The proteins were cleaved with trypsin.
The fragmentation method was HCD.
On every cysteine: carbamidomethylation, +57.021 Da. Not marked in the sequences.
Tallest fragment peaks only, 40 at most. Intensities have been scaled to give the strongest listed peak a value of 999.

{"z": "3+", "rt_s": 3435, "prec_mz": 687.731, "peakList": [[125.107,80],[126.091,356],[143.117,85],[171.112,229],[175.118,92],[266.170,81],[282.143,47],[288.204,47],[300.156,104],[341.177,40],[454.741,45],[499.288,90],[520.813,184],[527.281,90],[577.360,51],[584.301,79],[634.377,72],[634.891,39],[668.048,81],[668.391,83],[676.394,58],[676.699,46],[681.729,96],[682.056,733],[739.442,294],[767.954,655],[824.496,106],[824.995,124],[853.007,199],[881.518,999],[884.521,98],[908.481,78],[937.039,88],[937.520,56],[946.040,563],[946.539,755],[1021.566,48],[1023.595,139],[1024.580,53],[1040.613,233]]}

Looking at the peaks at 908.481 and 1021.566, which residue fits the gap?
The gap equals 113.085 and corresponds to leucine or isoleucine (L/I), which has a residue mass of 113.084.

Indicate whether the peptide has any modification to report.
Yes (acetylation on the N-terminus).

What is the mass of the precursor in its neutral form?
2060.171 Da. Working: subtract the proton mass 1.00728 from the m/z, then multiply by 3.

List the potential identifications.
(ac)-KEGGLGPLNIPLLADVTRR
ID confidence: 99%
Alternatives: none

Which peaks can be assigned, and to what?
175.118 [y1], 266.170 [y4++], 1040.613 [y9], 520.813 [y9++], 577.360 [y10++], 634.377 [y11++], 739.442 [y13++], 767.954 [y14++], 824.496 [y15++], 853.007 [y16++], 881.518 [y17++], 946.040 [y18++], 171.112 [b1], 300.156 [b2], 527.281 [b5], 584.301 [b6], 908.481 [b9], 454.741 [b9++], 1021.566 [b10], 1023.595 [y9-NH3], 937.039 [y18-H2O++], 937.520 [y18-NH3++], 282.143 [b2-H2O], 143.117 [a1], 499.288 [a5], 681.729 [precursor-H2O+++], 682.056 [precursor-NH3+++], 824.995 [y15++ isotope], 946.539 [y18++ isotope]